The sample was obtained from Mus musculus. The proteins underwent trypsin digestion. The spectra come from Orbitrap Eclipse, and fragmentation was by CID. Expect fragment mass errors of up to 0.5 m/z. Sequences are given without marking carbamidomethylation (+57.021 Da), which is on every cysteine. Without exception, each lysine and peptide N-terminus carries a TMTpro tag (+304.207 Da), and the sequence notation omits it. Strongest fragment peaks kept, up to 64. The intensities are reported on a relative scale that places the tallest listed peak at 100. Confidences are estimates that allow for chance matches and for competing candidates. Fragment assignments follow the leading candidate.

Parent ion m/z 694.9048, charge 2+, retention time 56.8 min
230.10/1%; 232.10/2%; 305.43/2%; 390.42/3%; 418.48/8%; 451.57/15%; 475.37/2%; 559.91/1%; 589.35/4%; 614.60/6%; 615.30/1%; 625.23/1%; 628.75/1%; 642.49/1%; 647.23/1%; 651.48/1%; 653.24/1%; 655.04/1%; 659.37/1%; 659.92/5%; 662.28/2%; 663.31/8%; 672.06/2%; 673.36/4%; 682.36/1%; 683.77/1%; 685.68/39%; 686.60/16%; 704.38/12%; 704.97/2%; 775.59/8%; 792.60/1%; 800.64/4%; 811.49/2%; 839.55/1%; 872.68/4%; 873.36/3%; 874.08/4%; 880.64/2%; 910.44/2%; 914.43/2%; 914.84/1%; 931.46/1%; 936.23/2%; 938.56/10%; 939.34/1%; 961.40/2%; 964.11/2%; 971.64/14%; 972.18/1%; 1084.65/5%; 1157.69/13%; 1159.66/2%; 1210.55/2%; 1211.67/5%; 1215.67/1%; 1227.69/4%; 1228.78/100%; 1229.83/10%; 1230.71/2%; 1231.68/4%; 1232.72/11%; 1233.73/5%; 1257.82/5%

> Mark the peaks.
685.68 -> y3, 686.60 -> y3 13C, 451.57 -> y1, 971.64 -> y6, 704.38 -> b4, 938.56 -> b6, 775.59 -> b5, 418.48 -> b1, 614.60 -> y2, 800.64 -> y4, 589.35 -> b3, 390.42 -> a1, 475.37 -> b2

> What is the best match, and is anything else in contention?
LGNDAYK (high)

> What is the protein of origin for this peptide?
Stress-induced-phosphoprotein 1 (Stip1, Q60864), residues 231 to 237.

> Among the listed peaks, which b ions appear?
b1, b2, b3, b4, b5 and b6.